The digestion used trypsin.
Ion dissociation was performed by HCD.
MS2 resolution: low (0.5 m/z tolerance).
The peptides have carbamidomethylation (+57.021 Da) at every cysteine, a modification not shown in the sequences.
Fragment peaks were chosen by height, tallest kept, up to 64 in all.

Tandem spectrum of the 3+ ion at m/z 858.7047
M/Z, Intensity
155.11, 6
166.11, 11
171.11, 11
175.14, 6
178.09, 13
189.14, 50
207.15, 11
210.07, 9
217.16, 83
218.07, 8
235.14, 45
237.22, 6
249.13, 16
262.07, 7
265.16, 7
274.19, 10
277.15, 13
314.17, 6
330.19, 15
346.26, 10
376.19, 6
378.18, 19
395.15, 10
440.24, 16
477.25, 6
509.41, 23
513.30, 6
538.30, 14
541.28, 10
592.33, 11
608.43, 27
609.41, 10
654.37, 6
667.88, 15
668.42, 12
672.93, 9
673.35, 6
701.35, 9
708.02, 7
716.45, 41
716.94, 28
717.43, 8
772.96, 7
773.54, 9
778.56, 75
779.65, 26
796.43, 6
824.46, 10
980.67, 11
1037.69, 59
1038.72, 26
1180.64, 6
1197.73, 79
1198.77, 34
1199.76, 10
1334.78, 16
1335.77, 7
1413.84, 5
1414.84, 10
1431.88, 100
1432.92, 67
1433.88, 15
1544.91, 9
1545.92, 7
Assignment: SEICTM[Oxidation]EYLPHCGSDGIVYGNR (50%) or SEICTM[Oxidation]EYIPHCGSDGIVYGNR (50%)
Neutral mass: 2573.092 Da
Annotation for the first candidate: 175.14 [y1], 189.14 [a2], 217.16 [b2], 330.19 [b3], 346.26 [y3], 509.41 [y4], 608.43 [y5], 609.41 [y5 M+1], 667.88 [y12^2], 716.45 [y13^2], 772.96 [y14^2], 778.56 [y7], 779.65 [y7 M+1], 980.67 [y9], 1037.69 [y10], 1038.72 [y10 M+1], 1180.64 [y11-NH3], 1197.73 [y11], 1198.77 [y11 M+1], 1334.78 [y12], 1335.77 [y12 M+1], 1413.84 [y13-H2O], 1431.88 [y13], 1432.92 [y13 M+1], 1544.91 [y14], 1545.92 [y14 M+1]